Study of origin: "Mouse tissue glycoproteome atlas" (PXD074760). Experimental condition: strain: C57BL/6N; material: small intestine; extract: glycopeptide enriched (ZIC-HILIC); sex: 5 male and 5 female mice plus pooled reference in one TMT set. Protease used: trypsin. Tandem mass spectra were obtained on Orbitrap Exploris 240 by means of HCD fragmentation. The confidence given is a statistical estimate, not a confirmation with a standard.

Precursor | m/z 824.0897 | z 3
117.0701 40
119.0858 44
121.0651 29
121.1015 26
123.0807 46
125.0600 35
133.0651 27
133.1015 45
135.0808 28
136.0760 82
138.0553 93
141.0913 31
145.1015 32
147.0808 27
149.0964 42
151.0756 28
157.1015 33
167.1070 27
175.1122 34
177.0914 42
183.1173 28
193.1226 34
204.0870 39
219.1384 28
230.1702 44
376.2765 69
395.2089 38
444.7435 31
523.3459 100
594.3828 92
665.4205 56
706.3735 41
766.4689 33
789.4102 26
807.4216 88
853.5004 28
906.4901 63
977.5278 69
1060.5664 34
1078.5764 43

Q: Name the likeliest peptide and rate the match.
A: [+229.1629]-QYGQTVATYESC[+57.0215]STAAFK[+229.1629]
Certainty: firm
Competing matches: none

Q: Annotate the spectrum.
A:
Imm-Y 136.0760
intact tag 230.1702
y1 376.2765
y2 523.3459
y3 594.3828
y4 665.4205
b4 706.3735
y5 766.4689
b5-H2O 789.4102
b5 807.4216
y6 853.5004
b6 906.4901
b7 977.5278
b8-H2O 1060.5664
b8 1078.5764